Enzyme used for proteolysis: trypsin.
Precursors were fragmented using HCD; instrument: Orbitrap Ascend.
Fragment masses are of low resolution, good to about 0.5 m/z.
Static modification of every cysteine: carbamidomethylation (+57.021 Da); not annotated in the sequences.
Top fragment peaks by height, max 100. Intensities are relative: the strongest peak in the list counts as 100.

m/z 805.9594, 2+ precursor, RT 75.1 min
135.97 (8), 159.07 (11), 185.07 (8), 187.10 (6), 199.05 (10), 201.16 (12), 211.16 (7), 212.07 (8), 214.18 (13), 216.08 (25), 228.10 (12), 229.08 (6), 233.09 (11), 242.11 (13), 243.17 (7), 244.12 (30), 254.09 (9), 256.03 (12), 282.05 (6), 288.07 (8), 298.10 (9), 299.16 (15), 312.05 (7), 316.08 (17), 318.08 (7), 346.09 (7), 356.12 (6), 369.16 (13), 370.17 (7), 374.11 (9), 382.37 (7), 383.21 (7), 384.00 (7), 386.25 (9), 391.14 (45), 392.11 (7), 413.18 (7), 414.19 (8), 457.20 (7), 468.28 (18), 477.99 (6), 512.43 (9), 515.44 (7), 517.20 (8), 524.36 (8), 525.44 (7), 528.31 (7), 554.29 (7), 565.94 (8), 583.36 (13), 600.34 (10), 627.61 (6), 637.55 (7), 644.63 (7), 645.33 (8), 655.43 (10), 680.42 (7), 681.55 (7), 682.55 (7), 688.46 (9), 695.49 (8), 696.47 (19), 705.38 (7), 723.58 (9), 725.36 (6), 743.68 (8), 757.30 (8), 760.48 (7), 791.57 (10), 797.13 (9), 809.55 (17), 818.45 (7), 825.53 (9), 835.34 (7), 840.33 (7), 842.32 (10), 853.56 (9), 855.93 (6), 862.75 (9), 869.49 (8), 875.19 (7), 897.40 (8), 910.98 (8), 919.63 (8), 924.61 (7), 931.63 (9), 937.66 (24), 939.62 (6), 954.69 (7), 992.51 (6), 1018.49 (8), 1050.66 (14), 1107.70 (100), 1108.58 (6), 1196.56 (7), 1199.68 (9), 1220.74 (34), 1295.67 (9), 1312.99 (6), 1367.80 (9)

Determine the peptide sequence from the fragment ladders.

The precursor's neutral mass is 1609.904 Da, given m/z 805.9594 and charge 2+.

y ladder, starting at 19.018 for water plus a proton, read from the C-terminus:
y? 185.07: +166.05 = an unresolved gap
y? 256.03: +70.96 = A
y? 369.16: +113.13 = L/I
y? 468.28: +99.12 = V
y? 583.36: +115.08 = D
y? 696.47: +113.11 = L/I
y? 809.55: +113.08 = L/I
y? 937.66: +128.11 = K/Q
y? 1050.66: +113.00 = L/I
y? 1107.70: +57.04 = G
y? 1220.74: +113.04 = L/I
y? 1367.80: +147.06 = F
From the final y ion to the full peptide (MH+): 243.11 = a gap consistent with D + K/Q, or E + N, or G + W, or R + S

From the N-terminus, the b series, with one proton (1.007) as its origin:
b2 244.12: +243.11 = a gap consistent with D + K/Q, or E + N, or G + W, or R + S
b3 391.14: +147.02 = F

That gives <243.11>FLGL(K/Q)LLDVLA<166.05>; these steps do not settle the rest. Read L as L or I.

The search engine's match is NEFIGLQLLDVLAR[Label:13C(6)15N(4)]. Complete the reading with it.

Gap 243.11 -> NE (243.086)
Gap 166.05 -> R[Label:13C(6)15N(4)] (166.109)
The peptide's calculated mass is 1609.907 Da.

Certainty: secure
Fragment matches:
185.07: y1
216.08: a2
244.12: b2
256.03: y2
369.16: y3
374.11: b3-NH3
391.14: b3
392.11: b3+i
468.28: y4
583.36: y5
696.47: y6
791.57: y7-H2O
797.13: parent-H2O²⁺
809.55: y7
897.40: b8-H2O
919.63: y8-H2O
937.66: y8
1050.66: y9
1107.70: y10
1108.58: y10+i
1220.74: y11
1367.80: y12